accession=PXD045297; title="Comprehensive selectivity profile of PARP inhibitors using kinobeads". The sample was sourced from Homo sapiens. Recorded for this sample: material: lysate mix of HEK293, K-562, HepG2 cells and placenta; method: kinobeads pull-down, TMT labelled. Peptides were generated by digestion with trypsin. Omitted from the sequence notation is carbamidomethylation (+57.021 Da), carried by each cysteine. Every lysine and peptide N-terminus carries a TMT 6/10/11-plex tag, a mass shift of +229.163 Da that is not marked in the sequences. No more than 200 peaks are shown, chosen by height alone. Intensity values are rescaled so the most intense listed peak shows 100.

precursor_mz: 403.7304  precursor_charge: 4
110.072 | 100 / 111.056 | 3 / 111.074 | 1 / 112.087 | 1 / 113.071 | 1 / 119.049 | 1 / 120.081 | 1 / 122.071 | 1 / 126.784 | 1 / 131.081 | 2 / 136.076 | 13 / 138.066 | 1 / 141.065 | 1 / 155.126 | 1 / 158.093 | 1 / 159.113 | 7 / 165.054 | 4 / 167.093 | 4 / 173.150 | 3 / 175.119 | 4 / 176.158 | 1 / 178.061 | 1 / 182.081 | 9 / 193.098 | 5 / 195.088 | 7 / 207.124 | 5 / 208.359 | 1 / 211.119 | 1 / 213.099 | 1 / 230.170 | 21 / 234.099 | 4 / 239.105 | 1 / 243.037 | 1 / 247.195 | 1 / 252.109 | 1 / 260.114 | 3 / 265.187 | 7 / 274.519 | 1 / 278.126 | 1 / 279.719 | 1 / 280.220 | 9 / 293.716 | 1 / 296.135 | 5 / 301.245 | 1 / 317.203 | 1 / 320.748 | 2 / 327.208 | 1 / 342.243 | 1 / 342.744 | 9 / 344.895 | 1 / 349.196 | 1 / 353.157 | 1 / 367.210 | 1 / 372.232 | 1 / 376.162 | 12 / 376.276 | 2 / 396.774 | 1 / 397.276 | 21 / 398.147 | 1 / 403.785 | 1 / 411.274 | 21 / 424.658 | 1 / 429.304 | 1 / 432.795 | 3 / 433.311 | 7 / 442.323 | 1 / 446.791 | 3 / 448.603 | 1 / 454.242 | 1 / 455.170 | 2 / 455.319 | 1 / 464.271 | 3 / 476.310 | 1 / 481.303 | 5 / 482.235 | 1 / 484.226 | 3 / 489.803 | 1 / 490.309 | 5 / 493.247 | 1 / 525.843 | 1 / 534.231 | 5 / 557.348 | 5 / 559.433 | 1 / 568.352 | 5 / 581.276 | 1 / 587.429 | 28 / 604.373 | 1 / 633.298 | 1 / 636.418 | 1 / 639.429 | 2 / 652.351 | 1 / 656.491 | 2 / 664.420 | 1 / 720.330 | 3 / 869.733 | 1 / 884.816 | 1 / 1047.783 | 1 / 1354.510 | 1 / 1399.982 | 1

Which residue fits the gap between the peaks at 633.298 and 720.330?
gap=87.032; residue=serine (S); residue mass=87.032

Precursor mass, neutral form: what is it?
1610.892 Da, from (m/z − 1.00728) × 4.

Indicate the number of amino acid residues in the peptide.
Residues: 11.

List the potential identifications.
1. KPHASVGTHGY, probability 0.99

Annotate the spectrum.
imm H (110.072); imm H isotope (111.074); imm Y (136.076); internal HG-CO (167.093); y1 (182.081); internal HG (195.088); intact tag (230.170); y2 (239.105); b3+++ (274.519); internal HAS-H2O (278.126); internal HAS (296.135); b5+++ (327.208); b2++ (342.744); internal GTHG (353.157); y3 (376.162); b3++ (411.274); b4++ (446.791); b5-H2O++ (481.303); b5++ (490.309); y5 (534.231); a1 (559.433); b7++ (568.352); b1 (587.429); y6 (633.298); a2 (656.491); y7 (720.330)

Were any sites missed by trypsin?
Missed cleavages: none.

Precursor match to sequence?
-0.6 ppm, based on a calculated m/z of 403.7306.

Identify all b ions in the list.
b1, b2, b3, b4, b5 and b7.